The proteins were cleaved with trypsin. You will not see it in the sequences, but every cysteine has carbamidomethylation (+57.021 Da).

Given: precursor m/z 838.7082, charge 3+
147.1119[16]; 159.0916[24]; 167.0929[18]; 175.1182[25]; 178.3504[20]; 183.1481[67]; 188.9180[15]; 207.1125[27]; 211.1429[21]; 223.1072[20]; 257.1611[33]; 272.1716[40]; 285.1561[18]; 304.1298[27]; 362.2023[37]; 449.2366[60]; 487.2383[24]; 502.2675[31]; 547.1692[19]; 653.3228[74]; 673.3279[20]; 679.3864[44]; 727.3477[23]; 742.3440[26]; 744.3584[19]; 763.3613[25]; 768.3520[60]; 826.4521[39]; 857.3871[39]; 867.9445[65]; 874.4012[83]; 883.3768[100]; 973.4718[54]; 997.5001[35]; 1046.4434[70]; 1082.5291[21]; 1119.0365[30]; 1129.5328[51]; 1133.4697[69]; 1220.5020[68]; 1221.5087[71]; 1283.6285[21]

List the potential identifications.
PLSGFGNSNVSSFSSYDDGFSSQK
Est. probability: 99%

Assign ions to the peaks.
883.3768	y8
874.4012	b9
653.3228	y6
1221.5087	y11 iso1
1046.4434	y9
1133.4697	y10
1220.5020	y11
183.1481	a2
768.3520	y7
449.2366	y4
973.4718	b10
1129.5328	b12-H2O
362.2023	y3
257.1611	y2-H2O
502.2675	b5
742.3440	b8-H2O
211.1429	b2
673.3279	b7
147.1119	y1

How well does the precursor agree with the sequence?
m/z calculated: 838.7067. Resulting error: +1.8 ppm.